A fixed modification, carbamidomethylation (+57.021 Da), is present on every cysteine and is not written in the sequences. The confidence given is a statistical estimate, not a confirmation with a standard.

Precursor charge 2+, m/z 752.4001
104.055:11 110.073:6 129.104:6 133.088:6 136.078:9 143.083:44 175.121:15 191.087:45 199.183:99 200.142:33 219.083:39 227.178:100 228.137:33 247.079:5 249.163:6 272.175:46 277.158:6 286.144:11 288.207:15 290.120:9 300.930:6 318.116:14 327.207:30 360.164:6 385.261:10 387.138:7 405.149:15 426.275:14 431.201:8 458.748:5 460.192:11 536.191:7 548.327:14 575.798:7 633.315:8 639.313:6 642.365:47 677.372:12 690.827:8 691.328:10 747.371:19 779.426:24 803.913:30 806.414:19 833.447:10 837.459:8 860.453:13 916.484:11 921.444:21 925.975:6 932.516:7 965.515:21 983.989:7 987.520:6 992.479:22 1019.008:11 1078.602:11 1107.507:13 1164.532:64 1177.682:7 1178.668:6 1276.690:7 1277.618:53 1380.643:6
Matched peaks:
136.078,Y immonium
175.121,y1
199.183,a2
227.178,b2
249.163,internal YI-28
272.175,y2
277.158,internal YI
286.144,internal LGD
385.261,y3
548.327,y4
639.313,y11(2+)
677.372,y5
806.414,y6
921.444,y7
992.479,y8
1107.507,y9
1164.532,y10
1277.618,y11
Assignment: ILLGDADEEYIPR (confidence 99%)
PTMs: none
Molecular formula: C67H106N16O23
Precursor error: +15.9 ppm
Bonds covered: 11 of 12
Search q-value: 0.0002
Source protein: Amino acid permease (RAK27_02705, A0AAW9JV97)
Protein positions: 316-328
Taxon: Carnobacterium maltaromaticum
Probable co-eluting peptide: SMADMIIIDDYAHHPQEIR, charge 3, m/z 752.37; its peaks: b2 219.083, y2 288.207, b3 290.120, b4 405.149, b5 536.191, y5 642.365, y6 779.426, y7 916.484, y8 987.520, y11 1380.643

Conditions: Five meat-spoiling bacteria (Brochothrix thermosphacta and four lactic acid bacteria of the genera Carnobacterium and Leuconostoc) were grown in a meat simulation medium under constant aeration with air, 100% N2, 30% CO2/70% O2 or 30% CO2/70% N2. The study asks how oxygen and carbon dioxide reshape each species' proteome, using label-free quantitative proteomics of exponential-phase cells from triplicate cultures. Recorded for this sample: material: bacterial cells; medium: meat simulation medium; time: exponential growth phase. The proteins underwent trypsin digestion. Spectra were acquired by HCD fragmentation; the instrument was Q Exactive HF-X.